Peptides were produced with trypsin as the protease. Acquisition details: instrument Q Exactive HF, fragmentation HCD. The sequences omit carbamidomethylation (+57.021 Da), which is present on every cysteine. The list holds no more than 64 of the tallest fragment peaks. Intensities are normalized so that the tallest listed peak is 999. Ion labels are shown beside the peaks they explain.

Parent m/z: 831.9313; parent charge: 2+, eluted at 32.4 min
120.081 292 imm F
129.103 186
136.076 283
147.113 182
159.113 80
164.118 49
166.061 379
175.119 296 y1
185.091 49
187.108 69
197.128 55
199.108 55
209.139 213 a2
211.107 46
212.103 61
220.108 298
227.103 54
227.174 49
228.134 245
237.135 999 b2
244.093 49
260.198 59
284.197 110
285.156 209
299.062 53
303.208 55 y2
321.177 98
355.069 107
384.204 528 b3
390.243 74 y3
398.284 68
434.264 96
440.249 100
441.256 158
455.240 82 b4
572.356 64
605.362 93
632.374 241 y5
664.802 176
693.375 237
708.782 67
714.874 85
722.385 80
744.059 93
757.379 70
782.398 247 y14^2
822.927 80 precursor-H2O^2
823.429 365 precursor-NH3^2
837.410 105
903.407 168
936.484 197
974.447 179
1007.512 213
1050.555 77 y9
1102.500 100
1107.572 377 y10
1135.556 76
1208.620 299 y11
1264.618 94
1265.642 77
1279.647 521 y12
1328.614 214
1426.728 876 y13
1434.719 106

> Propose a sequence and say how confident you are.
VHFATGGVFDEISKR [99%]

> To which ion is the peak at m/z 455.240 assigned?
Ion b4 is the peak at m/z 455.240: the first 4 residues (VHFA), charge 1+.